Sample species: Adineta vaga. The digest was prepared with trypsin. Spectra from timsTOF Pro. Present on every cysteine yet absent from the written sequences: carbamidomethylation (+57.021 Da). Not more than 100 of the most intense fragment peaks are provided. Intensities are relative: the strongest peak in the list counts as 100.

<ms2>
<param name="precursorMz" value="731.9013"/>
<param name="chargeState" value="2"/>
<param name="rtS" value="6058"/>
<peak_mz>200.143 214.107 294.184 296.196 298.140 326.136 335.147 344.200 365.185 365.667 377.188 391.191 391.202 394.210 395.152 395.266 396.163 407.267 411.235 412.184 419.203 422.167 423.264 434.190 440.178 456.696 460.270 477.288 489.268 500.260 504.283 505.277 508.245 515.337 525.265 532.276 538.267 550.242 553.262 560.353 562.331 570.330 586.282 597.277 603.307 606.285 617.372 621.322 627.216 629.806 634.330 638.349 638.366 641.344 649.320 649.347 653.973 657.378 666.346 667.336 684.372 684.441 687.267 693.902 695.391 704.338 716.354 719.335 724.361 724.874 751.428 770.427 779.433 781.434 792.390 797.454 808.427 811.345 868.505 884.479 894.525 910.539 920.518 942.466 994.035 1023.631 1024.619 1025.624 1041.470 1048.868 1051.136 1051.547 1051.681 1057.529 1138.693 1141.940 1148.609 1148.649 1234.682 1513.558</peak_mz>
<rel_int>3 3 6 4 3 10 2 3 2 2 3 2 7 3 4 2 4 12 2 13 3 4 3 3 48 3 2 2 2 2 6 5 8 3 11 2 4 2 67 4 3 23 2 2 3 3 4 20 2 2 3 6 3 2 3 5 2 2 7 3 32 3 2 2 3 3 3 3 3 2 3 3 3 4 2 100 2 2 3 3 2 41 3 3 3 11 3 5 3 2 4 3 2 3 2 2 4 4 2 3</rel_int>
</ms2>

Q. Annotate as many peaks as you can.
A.
294.184: y(2) +FK
407.267: y(3) +L
570.330: y(4) +Y
684.372: y(5) +N
797.454: y(6) +L
910.539: y(7) +I
1023.631: y(8) +L
326.136: b(3) +[Gln->pyro-Glu]-QDV
440.178: b(4) +N
553.262: b(5) +L
666.346: b(6) +I
779.433: b(7) +L
422.167: b(4)-H2O
649.320: b(6)-NH3
298.140: a(3)
412.184: a(4)
525.265: a(5)
638.349: a(6)
504.283: internal ILNY
538.267: internal NYLF

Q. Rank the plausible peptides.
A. [Gln->pyro-Glu]-QDVNLILNYLFK
Assignment confidence: confident, 99%
Lower-ranked matches: none close

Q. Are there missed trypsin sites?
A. None were missed.

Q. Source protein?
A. EF-hand domain-containing protein (JYZ213_LOCUS18594, A0A814KH80, Adineta steineri), residues 52 to 63.

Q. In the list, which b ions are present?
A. b3, b4, b5, b6 and b7.